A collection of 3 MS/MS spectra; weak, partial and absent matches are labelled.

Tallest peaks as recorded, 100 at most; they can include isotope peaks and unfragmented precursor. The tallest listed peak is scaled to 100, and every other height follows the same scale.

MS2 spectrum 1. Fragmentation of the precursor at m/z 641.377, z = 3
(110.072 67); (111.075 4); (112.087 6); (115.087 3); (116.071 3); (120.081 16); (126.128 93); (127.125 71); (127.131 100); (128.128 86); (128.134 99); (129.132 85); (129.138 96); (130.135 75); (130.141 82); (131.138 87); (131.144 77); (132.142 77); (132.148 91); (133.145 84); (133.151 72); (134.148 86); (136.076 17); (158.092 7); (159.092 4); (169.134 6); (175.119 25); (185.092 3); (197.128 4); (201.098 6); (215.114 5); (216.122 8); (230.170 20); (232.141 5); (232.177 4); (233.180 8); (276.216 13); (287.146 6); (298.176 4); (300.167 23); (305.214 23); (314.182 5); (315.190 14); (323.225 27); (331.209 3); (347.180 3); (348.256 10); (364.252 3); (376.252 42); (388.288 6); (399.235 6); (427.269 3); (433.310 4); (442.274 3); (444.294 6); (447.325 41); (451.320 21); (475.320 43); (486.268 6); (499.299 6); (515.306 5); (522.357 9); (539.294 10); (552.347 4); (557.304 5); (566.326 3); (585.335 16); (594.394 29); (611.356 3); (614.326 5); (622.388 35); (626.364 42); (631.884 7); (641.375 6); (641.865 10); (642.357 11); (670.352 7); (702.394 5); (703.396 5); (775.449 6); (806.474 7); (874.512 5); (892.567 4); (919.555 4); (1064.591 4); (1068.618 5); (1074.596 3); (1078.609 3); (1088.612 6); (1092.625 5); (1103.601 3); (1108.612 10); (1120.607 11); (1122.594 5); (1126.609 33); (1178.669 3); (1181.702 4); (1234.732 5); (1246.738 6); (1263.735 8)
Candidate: unassigned

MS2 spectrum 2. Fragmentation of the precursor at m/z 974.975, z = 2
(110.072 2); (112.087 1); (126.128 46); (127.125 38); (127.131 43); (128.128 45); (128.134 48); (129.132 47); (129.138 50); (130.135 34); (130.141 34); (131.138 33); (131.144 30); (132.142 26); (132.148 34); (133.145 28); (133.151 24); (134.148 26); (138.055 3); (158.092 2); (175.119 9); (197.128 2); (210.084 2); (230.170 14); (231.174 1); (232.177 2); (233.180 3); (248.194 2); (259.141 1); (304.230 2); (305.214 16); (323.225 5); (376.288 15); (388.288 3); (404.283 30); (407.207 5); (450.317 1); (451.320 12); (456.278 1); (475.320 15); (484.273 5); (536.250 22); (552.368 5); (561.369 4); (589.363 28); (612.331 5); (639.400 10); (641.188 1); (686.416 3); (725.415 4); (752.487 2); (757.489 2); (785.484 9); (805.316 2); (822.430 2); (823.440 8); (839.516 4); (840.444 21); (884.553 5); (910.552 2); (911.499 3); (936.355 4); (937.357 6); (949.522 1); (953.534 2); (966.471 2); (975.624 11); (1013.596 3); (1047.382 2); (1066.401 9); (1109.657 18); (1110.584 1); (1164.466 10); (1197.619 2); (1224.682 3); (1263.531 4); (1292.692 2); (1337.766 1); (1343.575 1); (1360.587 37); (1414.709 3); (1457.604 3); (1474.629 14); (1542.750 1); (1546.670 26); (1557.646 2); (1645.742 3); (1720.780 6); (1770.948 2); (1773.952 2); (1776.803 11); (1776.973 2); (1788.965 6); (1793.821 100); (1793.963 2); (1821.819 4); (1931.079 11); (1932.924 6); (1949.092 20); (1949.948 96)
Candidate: not identified

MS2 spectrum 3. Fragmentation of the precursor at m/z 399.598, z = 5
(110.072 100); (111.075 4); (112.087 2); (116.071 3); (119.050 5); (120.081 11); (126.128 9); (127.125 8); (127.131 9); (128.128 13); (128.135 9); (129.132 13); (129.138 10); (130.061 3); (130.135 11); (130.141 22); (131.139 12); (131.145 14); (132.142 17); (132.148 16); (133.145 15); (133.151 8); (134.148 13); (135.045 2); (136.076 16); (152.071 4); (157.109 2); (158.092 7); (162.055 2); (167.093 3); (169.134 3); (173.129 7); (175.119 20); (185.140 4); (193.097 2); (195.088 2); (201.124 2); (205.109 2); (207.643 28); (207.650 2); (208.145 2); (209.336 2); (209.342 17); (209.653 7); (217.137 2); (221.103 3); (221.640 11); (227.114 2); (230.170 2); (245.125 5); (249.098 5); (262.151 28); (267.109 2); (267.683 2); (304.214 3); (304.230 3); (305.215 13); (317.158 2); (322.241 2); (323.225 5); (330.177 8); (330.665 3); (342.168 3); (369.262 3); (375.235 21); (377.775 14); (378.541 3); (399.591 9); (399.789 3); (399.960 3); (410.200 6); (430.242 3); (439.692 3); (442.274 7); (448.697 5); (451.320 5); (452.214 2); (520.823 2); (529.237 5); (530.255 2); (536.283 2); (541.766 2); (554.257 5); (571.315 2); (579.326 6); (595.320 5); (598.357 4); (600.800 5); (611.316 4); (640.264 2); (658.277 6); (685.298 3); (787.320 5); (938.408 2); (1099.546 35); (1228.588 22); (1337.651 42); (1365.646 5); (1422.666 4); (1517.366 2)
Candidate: no peptide assigned

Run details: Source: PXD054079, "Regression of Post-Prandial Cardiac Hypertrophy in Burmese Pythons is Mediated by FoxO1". Organism of origin: Python bivittatus. The sample was digested using trypsin. The data come from Q Exactive HF-X. Fragment peaks have been charge-reduced to 1+ wherever their charge could be determined.